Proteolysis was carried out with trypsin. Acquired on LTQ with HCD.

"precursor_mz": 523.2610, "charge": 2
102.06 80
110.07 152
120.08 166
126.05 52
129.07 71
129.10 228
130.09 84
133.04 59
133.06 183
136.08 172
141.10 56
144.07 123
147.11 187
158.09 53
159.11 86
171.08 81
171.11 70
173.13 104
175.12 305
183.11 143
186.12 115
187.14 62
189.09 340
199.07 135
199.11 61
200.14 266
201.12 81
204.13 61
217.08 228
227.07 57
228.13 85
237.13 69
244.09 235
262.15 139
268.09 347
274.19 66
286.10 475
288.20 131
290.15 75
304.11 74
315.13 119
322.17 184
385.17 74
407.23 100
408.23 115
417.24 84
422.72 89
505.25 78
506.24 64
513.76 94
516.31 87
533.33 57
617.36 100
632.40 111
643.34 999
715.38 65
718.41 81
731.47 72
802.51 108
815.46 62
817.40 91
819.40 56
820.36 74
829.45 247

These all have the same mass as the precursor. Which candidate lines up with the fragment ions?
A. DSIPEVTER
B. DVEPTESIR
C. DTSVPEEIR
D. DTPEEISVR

Choice C, DTSVPEEIR.

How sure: 0.99
What each peak is:
m/z 643.34: y5
m/z 286.10: b3-18
m/z 189.09: a2
m/z 175.12: y1
m/z 829.45: y7
m/z 217.08: b2
m/z 322.17: y5^2
m/z 199.07: b2-18
m/z 288.20: y2
m/z 417.24: y3
m/z 102.06: imm E
m/z 385.17: b4-18
m/z 304.11: b3
m/z 158.09: y1-17
Probable co-eluting peptide: DQAVVLATTK, charge 2, m/z 523.30; its peaks: y1 147.11, b2 244.09, b3 315.13, y5 533.33, y6 632.40, y8 802.51